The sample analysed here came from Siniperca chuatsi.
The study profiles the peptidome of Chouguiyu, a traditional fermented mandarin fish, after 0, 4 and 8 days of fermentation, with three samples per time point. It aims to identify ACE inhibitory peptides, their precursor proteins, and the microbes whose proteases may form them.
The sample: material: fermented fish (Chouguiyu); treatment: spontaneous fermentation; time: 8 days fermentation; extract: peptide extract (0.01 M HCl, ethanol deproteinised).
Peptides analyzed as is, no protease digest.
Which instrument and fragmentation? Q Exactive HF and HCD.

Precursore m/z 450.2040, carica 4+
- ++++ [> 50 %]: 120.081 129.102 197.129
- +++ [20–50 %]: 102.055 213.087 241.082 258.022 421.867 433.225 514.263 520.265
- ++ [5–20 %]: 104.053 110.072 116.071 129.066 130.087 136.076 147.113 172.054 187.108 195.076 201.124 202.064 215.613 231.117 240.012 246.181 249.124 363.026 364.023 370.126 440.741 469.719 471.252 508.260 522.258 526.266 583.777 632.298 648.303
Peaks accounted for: 469.719 is y(8)^2, 526.266 is y(9)^2, 583.777 is y(10)^2, 632.298 is y(11)^2, 421.867 is y(11)^3, 241.082 is b(2)-H2O, 370.126 is b(3)-H2O, 102.055 is a(1), 104.053 is M immonium, 110.072 is H immonium, 120.081 is F immonium
Matches:
#1 EEEFPDLSKHNNHMA	0.90
Modifications: none; Error: +4.5 ppm; Cleavages seen: 4 of 14; Source protein: creatine kinase (C7ASM1); Precursor neutral mass: 1796.787 Da; Stretches of unproven order: E1-F4, S8-A15